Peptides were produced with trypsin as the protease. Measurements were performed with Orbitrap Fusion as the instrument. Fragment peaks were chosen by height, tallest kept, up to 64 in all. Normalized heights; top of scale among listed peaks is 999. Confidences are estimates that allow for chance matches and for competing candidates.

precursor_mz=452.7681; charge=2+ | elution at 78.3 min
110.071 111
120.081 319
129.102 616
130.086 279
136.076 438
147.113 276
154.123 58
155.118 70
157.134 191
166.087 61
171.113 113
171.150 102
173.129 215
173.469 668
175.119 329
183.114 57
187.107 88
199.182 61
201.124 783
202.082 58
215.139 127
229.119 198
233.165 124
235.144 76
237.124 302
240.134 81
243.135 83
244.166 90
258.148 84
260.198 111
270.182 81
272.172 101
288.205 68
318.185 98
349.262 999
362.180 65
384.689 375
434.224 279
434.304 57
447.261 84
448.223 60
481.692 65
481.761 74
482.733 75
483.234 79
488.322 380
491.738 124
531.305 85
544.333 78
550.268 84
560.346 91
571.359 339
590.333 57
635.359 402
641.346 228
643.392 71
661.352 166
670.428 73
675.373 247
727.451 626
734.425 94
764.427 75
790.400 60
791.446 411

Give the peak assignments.
175.119 is y_1 +R, 288.205 is y_2 +I, 488.322 is y_4 +SL, 635.359 is y_5 +M[Oxidation], 318.185 is y_5++, 734.425 is y_6 +V, 791.446 is y_7 +G, 171.113 is b_2 +IG, 270.182 is b_3 +V, 571.359 is y_5-CH4SO, 670.428 is y_6-CH4SO, 727.451 is y_7-CH4SO

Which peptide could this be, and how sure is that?
IGVM[Oxidation]SLIR
How sure: 99%